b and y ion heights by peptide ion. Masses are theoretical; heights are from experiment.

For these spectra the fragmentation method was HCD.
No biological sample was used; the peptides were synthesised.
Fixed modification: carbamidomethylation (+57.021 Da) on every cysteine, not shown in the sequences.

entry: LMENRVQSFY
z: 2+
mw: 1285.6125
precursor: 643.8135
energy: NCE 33
m_z: [182.081,245.132,322.663,329.150,372.197,374.174,416.182,436.226,457.230,479.742,488.217,521.751,544.240,553.277,644.318,743.387,799.410,871.445,913.453,958.477,1042.495,1105.546,1173.536]
h: [0.581,0.281,0.015,0.352,0.016,0.037,0.035,0.071,0.030,0.064,0.016,0.033,0.027,0.006,0.353,0.223,0.063,0.530,0.339,0.574,1.000,0.192,0.320]
assignment: ["y1","b2","b5^2","y2","b6^2","b3","y3","b7^2","y7^2","b8^2","b4","y8^2","y4","b9^2","b5","b6","y6","b7","y7","b8","y8","b9","y9"]

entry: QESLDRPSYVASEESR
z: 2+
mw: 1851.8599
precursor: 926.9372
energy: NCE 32
m_z: [175.119,258.108,262.151,391.194,607.268,640.815,678.305,729.353,731.844,777.374,798.387,1124.522,1246.606,1462.681,1591.724]
h: [0.095,0.039,0.411,0.130,0.061,1.000,0.061,0.115,0.035,0.057,0.395,0.466,0.036,0.082,0.143]
assignment: ["y1","b2","y2","y3","y5","y11^2","y6","b6","b13^2","y7","y14^2","y10","b11","b13","b14"]

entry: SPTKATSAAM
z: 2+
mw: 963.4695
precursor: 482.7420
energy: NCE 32
m_z: [150.058,185.092,221.095,286.140,292.133,337.179,372.698,414.235,439.226,485.272,586.320,673.352,679.344,744.389,780.392,815.426]
h: [1.000,0.108,0.309,0.023,0.009,0.022,0.030,0.047,0.031,0.089,0.048,0.069,0.024,0.285,0.062,0.128]
assignment: ["y1","b2","y2","b3","y3","b7^2","b8^2","b4","y9^2","b5","b6","b7","y7","b8","y8","b9"]

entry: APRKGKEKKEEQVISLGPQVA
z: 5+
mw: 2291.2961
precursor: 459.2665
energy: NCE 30
m_z: [189.123,319.708,384.230,414.235,448.277,470.600,471.256,503.623,509.291,541.318,552.305,570.328,584.340,627.030,641.367,702.067,705.397,754.931,784.456,811.473,854.989,911.531,940.042]
h: [0.148,0.033,0.030,0.104,0.023,0.236,0.162,1.000,0.043,0.281,0.052,0.631,0.077,0.785,0.042,0.042,0.212,0.256,0.045,0.096,0.139,0.084,0.130]
assignment: ["y2","b6^2","b7^2","y4","b8^2","b12^3","y5","b13^3","y14^3","b14^3","y15^3","b15^3","y6","b17^3","b11^2","b19^3","b12^2","b13^2","y8","b14^2","b15^2","b16^2","b17^2"]

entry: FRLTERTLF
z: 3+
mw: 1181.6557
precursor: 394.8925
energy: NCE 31
m_z: [166.086,304.177,402.230,452.754,509.296,518.301,518.309,536.319,647.351,665.362]
h: [0.935,0.174,1.000,0.587,0.107,0.124,0.124,0.099,0.177,0.140]
assignment: ["y1","b2","b6^2","b7^2","b8^2","y8^2","b4","y4","b5","y5"]

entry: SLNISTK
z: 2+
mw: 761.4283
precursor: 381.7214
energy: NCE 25
m_z: [147.113,201.123,248.160,315.166,335.193,338.205,428.250,448.277,562.320,675.404]
h: [0.051,0.416,0.059,0.056,0.190,0.044,0.004,0.125,1.000,0.060]
assignment: ["y1","b2","y2","b3","y3","y6^2","b4","y4","y5","y6"]

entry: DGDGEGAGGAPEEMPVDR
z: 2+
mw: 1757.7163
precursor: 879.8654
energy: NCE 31
m_z: [173.056,175.119,288.083,290.146,345.104,389.214,474.147,486.267,531.168,602.205,617.308,659.227,716.248,746.350,787.285,875.393,972.445,1043.483,1100.504,1157.526,1228.563,1285.584]
h: [0.047,0.305,0.089,0.054,0.074,0.026,0.052,0.429,0.033,0.034,0.192,0.019,0.022,0.109,0.067,0.035,1.000,0.125,0.222,0.568,0.125,0.293]
assignment: ["b2","y1","b3","y2","b4","y3","b5","y4","b6","b7","y5","b8","b9","y6","b10","y7","y8","y9","y10","y11","y12","y13"]

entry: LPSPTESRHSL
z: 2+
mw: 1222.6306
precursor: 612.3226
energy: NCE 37
m_z: [110.071,211.144,463.738,507.254,546.775,555.781,599.326,728.369,829.416,926.469,1013.501,1110.554]
h: [0.084,0.223,0.651,0.255,0.115,0.248,0.217,0.257,0.357,1.000,0.982,0.129]
assignment: ["imm H","b2","y8^2","y9^2","b10^2","y10^2","y5","y6","y7","y8","y9","y10"]

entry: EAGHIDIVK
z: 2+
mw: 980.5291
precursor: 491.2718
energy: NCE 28
m_z: [147.113,201.087,246.181,258.108,312.143,359.265,362.721,368.685,391.232,395.167,426.751,474.292,508.251,587.376,623.278,724.435,736.362,781.457,835.431,852.494]
h: [1.000,0.091,0.297,0.013,0.007,0.275,0.339,0.014,0.695,0.168,0.469,0.269,0.098,0.388,0.239,0.087,0.330,0.282,0.167,0.034]
assignment: ["y1","b2","y2","b3","b6^2","y3","y6^2","b7^2","y7^2","b4","y8^2","y4","b5","y5","b6","y6","b7","y7","b8","y8"]

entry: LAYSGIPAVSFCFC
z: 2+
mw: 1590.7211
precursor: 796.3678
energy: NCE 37
m_z: [179.048,185.128,326.117,348.192,486.148,492.245,605.329,633.216,720.248,773.419,987.406]
h: [1.000,0.104,0.629,0.075,0.212,0.197,0.086,0.050,0.026,0.025,0.073]
assignment: ["y1","b2","y2","b3","y3","b5","b6","y4","y5","b8","y8"]

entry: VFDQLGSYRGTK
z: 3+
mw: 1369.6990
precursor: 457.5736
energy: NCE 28
m_z: [147.113,247.144,384.704,441.246,505.275,562.788,636.323,711.378,768.400,881.484]
h: [0.146,0.103,0.095,0.099,0.269,1.000,0.988,0.064,0.342,0.170]
assignment: ["y1","b2","y7^2","y8^2","y9^2","y10^2","y11^2","y6","y7","y8"]

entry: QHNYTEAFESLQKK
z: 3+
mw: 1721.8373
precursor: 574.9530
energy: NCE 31
m_z: [147.113,275.208,403.266,440.250,475.769,516.350,603.382,724.826,729.367,732.425,773.321,844.358,879.493,950.531]
h: [0.402,0.132,0.080,0.350,0.099,0.104,0.962,0.162,0.094,1.000,0.087,0.246,0.630,0.151]
assignment: ["y1","y2","y3","y7^2","y8^2","y4","y5","b12^2","y12^2","y6","b6","b7","y7","y8"]

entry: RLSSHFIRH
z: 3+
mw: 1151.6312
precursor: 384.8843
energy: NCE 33
m_z: [156.077,213.135,270.192,286.669,291.161,312.178,355.198,357.224,364.696,425.262,444.257,499.288,572.330,581.315,709.389,841.468,883.453]
h: [1.000,0.042,0.142,0.162,0.201,0.122,0.060,0.188,0.041,0.487,0.836,0.048,0.824,0.347,0.047,0.058,0.039]
assignment: ["y1","y3^2","b2","y4^2","b5^2","y2","y5^2","b3","b6^2","y3","b4","b8^2","y4","b5","y5","b7","y7"]